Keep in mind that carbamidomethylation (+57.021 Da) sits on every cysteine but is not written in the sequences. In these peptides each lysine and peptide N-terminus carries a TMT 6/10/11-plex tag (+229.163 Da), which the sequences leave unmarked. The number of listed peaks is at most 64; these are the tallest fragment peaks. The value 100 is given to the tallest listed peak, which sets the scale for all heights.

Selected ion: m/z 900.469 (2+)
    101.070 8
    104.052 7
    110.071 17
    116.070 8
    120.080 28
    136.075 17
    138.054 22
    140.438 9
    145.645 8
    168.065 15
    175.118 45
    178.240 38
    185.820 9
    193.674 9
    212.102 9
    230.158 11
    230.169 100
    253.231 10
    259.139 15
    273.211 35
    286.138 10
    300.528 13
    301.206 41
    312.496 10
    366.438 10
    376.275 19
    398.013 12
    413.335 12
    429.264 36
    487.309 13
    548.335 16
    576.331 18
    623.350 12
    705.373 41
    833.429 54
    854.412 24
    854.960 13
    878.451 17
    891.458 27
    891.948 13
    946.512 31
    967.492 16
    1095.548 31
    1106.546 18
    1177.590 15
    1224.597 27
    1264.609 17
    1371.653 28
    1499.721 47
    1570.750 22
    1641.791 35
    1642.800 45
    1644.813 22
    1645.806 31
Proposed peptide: AQFEQLCASLFTR [confident]
Mods: only the fixed ones
Chemical formula: C77[13C]4H127N20[15N]O23S
Theoretical neutral mass: 1798.9239 Da
Share of listed intensity explained: 61%
Bond coverage: 10 of 12
Protein: Heat shock protein family A (Hsp70) member 4 like (HSPA4L, A0ABI7XGG8)
Residues: 434-446
Measured neutral mass: 1798.923 Da
Order not shown by the fragments: L10-T12
Fragment annotation:
    101.070 8 "imm(Q)"
    104.052 7 "?"
    110.071 17 "?"
    116.070 8 "?"
    120.080 28 "imm(F)"
    136.075 17 "?"
    138.054 22 "?"
    140.438 9 "?"
    145.645 8 "?"
    168.065 15 "?"
    175.118 45 "y1"
    178.240 38 "?"
    185.820 9 "?"
    193.674 9 "?"
    212.102 9 "?"
    230.158 11 "?"
    230.169 100 "whole tag"
    253.231 10 "?"
    259.139 15 "y2-NH3"
    273.211 35 "a1"
    286.138 10 "?"
    300.528 13 "?"
    301.206 41 "b1"
    312.496 10 "?"
    366.438 10 "?"
    376.275 19 "?"
    398.013 12 "?"
    413.335 12 "?"
    429.264 36 "b2"
    487.309 13 "?"
    548.335 16 "a3"
    576.331 18 "b3"
    623.350 12 "y5"
    705.373 41 "b4"
    833.429 54 "b5"
    854.412 24 "y7"
    854.960 13 "?"
    878.451 17 "?"
    891.458 27 "p-H2O^2"
    891.948 13 "p-NH3^2"
    946.512 31 "b6"
    967.492 16 "y8"
    1095.548 31 "y9"
    1106.546 18 "b7"
    1177.590 15 "b8"
    1224.597 27 "y10"
    1264.609 17 "b9"
    1371.653 28 "y11"
    1499.721 47 "y12"
    1570.750 22 "?"
    1641.791 35 "?"
    1642.800 45 "?"
    1644.813 22 "?"
    1645.806 31 "?"

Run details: organism=Felis catus. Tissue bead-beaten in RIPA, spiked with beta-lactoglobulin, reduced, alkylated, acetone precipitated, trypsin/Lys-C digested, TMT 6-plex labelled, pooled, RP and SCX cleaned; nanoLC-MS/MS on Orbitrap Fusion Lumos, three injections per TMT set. The sample: material: kidney medulla. For digestion, trypsin was used. The spectra were recorded on Orbitrap Fusion Lumos.